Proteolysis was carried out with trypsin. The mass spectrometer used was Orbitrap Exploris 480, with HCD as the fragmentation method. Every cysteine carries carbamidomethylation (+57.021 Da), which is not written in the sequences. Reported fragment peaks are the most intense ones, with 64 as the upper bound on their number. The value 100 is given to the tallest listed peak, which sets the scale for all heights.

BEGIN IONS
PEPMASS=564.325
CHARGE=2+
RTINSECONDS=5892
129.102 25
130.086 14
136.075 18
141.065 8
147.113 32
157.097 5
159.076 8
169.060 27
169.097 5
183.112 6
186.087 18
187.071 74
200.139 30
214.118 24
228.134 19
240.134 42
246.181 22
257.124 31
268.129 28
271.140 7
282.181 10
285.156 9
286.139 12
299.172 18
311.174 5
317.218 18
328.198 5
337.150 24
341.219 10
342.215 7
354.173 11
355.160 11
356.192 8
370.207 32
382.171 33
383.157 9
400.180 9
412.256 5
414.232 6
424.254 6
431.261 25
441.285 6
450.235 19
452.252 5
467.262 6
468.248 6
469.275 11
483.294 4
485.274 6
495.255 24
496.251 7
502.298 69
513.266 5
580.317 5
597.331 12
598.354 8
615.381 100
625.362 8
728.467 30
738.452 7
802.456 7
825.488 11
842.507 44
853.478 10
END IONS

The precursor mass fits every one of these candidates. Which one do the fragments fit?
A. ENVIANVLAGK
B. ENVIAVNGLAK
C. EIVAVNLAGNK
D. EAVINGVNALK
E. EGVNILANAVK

It is E, EGVNILANAVK. Matched ions (b and y): 2 for A, 2 for B, 2 for C, 1 for D and 12 for E.

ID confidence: 99%
Matched peaks:
147.113 → y1
246.181 → y2
317.218 → y3
431.261 → y4
502.298 → y5
615.381 → y6
728.467 → y7
842.507 → y8
187.071 → b2
286.139 → b3
400.180 → b4
513.266 → b5
129.102 → y1-H2O
130.086 → y1-NH3
414.232 → y4-NH3
485.274 → y5-NH3
598.354 → y6-NH3
825.488 → y8-NH3
169.060 → b2-H2O
268.129 → b3-H2O
382.171 → b4-H2O
383.157 → b4-NH3
495.255 → b5-H2O
159.076 → a2
157.097 → internal-GV
186.087 → internal-AN
200.139 → internal-NI-CO
214.118 → internal-VN
228.134 → internal-NI
257.124 → internal-ANA
271.140 → internal-GVN
285.156 → internal-NAV
299.172 → internal-LAN
341.219 → internal-NIL
356.192 → internal-ANAV
370.207 → internal-LANA
412.256 → internal-NILA